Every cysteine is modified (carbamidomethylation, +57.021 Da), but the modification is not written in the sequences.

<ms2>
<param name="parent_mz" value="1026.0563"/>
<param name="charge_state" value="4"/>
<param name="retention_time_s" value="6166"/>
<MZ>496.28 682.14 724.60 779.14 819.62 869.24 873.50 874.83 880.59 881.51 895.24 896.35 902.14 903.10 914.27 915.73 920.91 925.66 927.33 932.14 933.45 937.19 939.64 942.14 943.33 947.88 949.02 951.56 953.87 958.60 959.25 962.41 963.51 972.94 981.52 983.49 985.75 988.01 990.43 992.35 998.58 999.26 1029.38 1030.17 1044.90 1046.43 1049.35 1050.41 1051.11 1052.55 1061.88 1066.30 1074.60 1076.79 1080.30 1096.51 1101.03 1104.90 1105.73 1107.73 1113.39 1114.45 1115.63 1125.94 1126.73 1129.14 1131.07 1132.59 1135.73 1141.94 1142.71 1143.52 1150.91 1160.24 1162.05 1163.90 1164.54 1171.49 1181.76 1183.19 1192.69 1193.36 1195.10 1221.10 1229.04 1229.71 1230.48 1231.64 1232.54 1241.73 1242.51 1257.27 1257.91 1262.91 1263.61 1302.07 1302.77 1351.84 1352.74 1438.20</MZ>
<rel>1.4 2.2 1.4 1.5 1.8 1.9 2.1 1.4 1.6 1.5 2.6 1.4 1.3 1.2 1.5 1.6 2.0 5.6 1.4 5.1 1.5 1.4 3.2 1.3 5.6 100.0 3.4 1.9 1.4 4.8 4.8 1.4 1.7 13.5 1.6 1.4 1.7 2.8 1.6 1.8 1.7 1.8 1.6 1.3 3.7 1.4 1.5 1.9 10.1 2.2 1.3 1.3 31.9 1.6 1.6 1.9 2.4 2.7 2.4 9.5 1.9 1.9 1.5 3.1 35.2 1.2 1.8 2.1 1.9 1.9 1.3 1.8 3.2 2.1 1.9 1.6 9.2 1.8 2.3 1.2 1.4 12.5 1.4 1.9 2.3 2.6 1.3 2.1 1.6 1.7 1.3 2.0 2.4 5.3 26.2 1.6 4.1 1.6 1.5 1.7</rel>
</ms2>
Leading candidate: DVVPLSLGVAM[Oxidation]EGNVFGVVCPRNTPIPTIKKRTFTTVA at M+1 (65%); or DVVPLSLGVAM[Oxidation]EGNVFGVVCPRN[Deamidated]TPIPTIKKRTFTTVA (5%)
The 1 Da shift has two readings: isotope or deamidation.
Precursor neutral mass: 4100.196 Da (M+1 peak)
Labelled peaks for the leading candidate:
* 1164.54 = y10
* 682.14 = y12^2
* 972.94 = y17^2
* 1101.03 = y19^2
* 1150.91 = y20^2
* 1229.04 = y22^2
* 939.64 = y25^3
* 1074.60 = y29^3
* 1107.73 = y30^3
* 1126.73 = y31^3
* 1193.36 = y33^3

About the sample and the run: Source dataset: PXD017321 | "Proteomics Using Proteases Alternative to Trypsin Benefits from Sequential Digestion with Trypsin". Biological source: Schizosaccharomyces pombe OY26. Conditions of this sample: strain: oy26; material: whole cell lysate; extract: in-gel digest with AspN. The proteins had been digested by Asp-N. Spectra were acquired by CID fragmentation; the instrument was LTQ Orbitrap Elite. The fragment scans are low resolution (about ±0.5 m/z).